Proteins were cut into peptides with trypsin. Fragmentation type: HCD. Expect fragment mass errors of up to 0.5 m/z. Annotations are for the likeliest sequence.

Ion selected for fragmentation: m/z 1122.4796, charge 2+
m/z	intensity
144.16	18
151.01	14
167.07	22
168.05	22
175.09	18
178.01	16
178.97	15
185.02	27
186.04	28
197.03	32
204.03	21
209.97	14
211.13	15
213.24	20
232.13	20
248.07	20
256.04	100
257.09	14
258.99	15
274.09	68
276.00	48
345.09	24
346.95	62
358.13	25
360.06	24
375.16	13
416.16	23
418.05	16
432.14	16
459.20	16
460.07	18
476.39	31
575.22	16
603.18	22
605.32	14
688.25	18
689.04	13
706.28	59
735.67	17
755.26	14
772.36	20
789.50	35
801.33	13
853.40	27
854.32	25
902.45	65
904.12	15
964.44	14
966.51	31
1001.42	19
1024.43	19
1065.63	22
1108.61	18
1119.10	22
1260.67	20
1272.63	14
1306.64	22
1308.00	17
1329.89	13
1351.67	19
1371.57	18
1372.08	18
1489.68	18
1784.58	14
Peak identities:
mz,ion
375.16,y3
476.39,y4
605.32,y5
706.28,y6
853.40,y7
966.51,y8
1065.63,y9
1784.58,y15
276.00,b2
346.95,b3
460.07,b4
575.22,b5
358.13,y3-17
459.20,y4-17
688.25,y6-18
1306.64,y11-18
801.33,b7-18
902.45,b8-18
248.07,a2
432.14,a4
Shortlist: {"DC(+57.02)ALDEDTC(+57.02)VVIM(+15.99)TETNNK": "99%"}
Modified residues: carbamidomethylation on C2, carbamidomethylation on C9 and oxidation on M13 | Calculated mass: 2242.9392 Da | Mass error: +2.4 ppm | Explained intensity: 36% | Bonds covered: 11 of 18 | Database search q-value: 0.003 | Neutral mass: 2242.945 Da | Stretches of unproven order: D1-C2, E6-V10, N17-K19